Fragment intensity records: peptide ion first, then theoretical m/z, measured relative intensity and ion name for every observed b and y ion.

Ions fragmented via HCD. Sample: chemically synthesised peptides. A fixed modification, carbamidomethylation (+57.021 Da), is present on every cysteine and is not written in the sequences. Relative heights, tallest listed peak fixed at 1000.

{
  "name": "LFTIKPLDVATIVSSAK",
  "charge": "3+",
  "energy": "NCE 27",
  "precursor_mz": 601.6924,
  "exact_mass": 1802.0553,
  "ions": [[147.113,157,"y1"],[261.160,479,"b2"],[305.182,78,"y3"],[353.211,119,"y7^2"],[362.207,96,"b3"],[392.214,343,"y4"],[491.282,794,"y5"],[514.313,125,"b9^2"],[600.845,96,"y12^2"],[604.366,440,"y6"],[664.893,336,"y13^2"],[705.414,884,"y7"],[706.432,274,"b13^2"],[721.435,105,"y14^2"],[771.959,1000,"y15^2"],[776.451,599,"y8"],[845.493,279,"y16^2"],[875.520,119,"y9"],[928.550,339,"b8"],[1027.619,187,"b9"],[1200.683,431,"y12"]]
}

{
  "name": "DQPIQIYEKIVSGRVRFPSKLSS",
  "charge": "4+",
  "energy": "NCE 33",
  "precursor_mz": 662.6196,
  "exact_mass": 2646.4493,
  "ions": [[106.050,123,"y1"],[193.082,71,"y2"],[244.093,433,"b2"],[341.146,40,"b3"],[582.288,43,"b5"],[597.348,76,"y16^3"],[651.702,58,"y17^3"],[689.397,107,"y18^3"],[710.407,40,"y13^2"],[732.083,227,"y19^3"],[766.949,58,"y14^2"],[769.778,148,"y20^3"],[781.438,41,"b20^3"],[802.129,1000,"y21^3"],[814.444,77,"b14^2"],[830.996,81,"y15^2"],[895.518,57,"y16^2"],[977.049,183,"y17^2"],[1033.591,194,"y18^2"],[1097.621,298,"y19^2"]]
}

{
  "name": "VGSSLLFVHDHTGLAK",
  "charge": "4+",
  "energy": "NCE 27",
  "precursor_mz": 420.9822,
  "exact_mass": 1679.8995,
  "ions": [[147.113,117,"y1"],[157.097,140,"b2"],[218.150,96,"y2"],[244.129,20,"b3"],[245.155,18,"y5^2"],[293.487,10,"y8^3"],[313.685,21,"y6^2"],[331.161,21,"b4"],[331.234,23,"y3"],[371.198,31,"y7^2"],[375.533,35,"y10^3"],[388.255,75,"y4"],[413.228,63,"y11^3"],[439.728,503,"y8^2"],[444.245,54,"b5"],[450.922,48,"y12^3"],[479.933,36,"y13^3"],[489.262,358,"y9^2"],[508.944,36,"y14^3"],[527.951,24,"y15^3"],[528.280,24,"b10^2"],[557.329,13,"b6"],[562.796,851,"y10^2"],[619.338,1000,"y11^2"],[626.362,103,"y6"],[675.880,365,"y12^2"],[719.396,425,"y13^2"],[741.389,162,"y7"],[878.448,161,"y8"],[977.516,67,"y9"],[1124.585,22,"y10"]]
}

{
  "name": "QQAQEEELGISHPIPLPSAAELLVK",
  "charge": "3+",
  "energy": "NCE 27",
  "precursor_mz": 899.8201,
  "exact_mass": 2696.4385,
  "ions": [[147.113,136,"y1"],[246.181,154,"y2"],[257.124,479,"b2"],[328.162,455,"b3"],[359.265,73,"y3"],[456.220,85,"b4"],[464.279,293,"y9^2"],[472.349,84,"y4"],[569.348,166,"y11^2"],[585.263,35,"b5"],[674.416,91,"y13^2"],[675.818,31,"b12^2"],[742.945,108,"y14^2"],[743.466,159,"y7"],[780.886,86,"b14^2"],[786.461,265,"y15^2"],[829.413,32,"b15^2"],[843.003,124,"y16^2"],[871.514,999,"y17^2"],[885.955,84,"b16^2"],[927.551,487,"y9"],[928.056,489,"y18^2"],[992.578,495,"y19^2"],[1057.099,799,"y20^2"],[1121.620,1000,"y21^2"],[1137.688,878,"y11"],[1170.098,41,"b22^2"],[1185.649,350,"y22^2"],[1221.168,962,"y23^2"],[1250.772,66,"y12"],[1285.197,33,"y24^2"],[1347.825,577,"y13"],[1571.916,36,"y15"]]
}

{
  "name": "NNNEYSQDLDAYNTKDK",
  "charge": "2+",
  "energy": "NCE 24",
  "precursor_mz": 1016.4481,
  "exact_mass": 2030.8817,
  "ions": [[229.093,357,"b2"],[262.140,206,"y2"],[343.136,178,"b3"],[390.235,147,"y3"],[472.179,735,"b4"],[491.282,163,"y4"],[605.325,371,"y5"],[635.242,282,"b5"],[768.389,256,"y6"],[839.426,1000,"y7"],[902.405,715,"y15^2"],[943.395,361,"b16^2"],[954.453,423,"y8"],[959.427,349,"y16^2"],[965.360,339,"b8"],[1067.537,491,"y9"],[1078.444,224,"b9"],[1182.564,296,"y10"],[1193.471,389,"b10"],[1310.622,183,"y11"],[1397.654,854,"y12"],[1560.718,363,"y13"]]
}

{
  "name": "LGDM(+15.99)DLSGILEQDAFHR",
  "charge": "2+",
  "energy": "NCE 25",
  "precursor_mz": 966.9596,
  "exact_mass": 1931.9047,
  "ions": [[175.119,542,"y1"],[312.178,365,"y2"],[459.246,172,"y3"],[530.283,351,"y4"],[548.202,275,"b5"],[645.310,251,"y5"],[661.286,218,"b6"],[748.318,133,"b7"],[773.369,325,"y6"],[805.340,228,"b8"],[824.393,299,"y14^2"],[902.411,540,"y7"],[910.418,194,"y16^2"],[1015.496,1000,"y8"],[1160.550,159,"b11"],[1185.601,604,"y10"],[1272.633,821,"y11"],[1500.744,182,"y13"]]
}

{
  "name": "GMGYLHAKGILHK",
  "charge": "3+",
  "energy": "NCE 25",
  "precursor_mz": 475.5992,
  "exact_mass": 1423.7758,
  "ions": [[147.113,22,"y1"],[189.069,71,"b2"],[246.091,18,"b3"],[284.172,17,"y2"],[383.750,4,"y7^2"],[397.256,10,"y3"],[452.280,50,"y8^2"],[508.822,74,"y9^2"],[567.361,19,"y5"],[590.353,47,"y10^2"],[618.864,1000,"y11^2"],[639.842,13,"b12^2"],[684.384,12,"y12^2"],[695.456,13,"y6"],[766.493,28,"y7"],[903.552,16,"y8"]]
}

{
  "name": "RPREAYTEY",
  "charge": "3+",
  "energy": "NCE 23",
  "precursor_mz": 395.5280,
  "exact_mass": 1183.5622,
  "ions": [[182.081,241,"y1"],[270.156,5,"b4^2"],[305.675,7,"b5^2"],[311.124,4,"y2"],[387.206,44,"b6^2"],[437.730,160,"b7^2"],[502.251,1000,"b8^2"]]
}